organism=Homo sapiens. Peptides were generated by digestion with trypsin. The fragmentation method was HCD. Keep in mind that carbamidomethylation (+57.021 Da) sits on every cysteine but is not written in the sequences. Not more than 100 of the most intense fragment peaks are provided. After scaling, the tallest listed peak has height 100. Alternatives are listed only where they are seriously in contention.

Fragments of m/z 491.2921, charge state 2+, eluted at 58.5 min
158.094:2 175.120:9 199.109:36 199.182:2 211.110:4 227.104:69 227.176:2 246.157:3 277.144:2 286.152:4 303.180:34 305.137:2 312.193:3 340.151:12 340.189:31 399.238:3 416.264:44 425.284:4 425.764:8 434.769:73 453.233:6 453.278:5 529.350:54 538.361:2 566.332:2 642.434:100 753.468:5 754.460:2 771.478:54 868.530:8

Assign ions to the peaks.
175.12  y1 +R
246.16  y2 +A
303.18  y3 +G
416.26  y4 +L
529.35  y5 +L
642.43  y6 +L
771.48  y7 +E
868.53  y8 +P
434.77  y8^2+
211.11  b2 +(+42.01)-AP
340.15  b3 +E
453.23  b4 +L
158.09  y1-17
286.15  y3-17
399.24  y4-17
753.47  y7-18
425.76  y8-18^2+
199.11  PE-28 internal
199.18  LL-28 internal
227.10  PE internal
227.18  LL internal
340.19  PEL internal

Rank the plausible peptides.
(+42.01)-APELLLGAR
Assignment confidence: 99%

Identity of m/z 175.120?
The peak at m/z 175.120 comes from y1, that is, the last residue (R), charge 1+.

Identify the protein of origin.
Cyclin-dependent kinase 8 (CDK8, P49336), residues 201 to 209 (other genes whose proteins hold it: 1).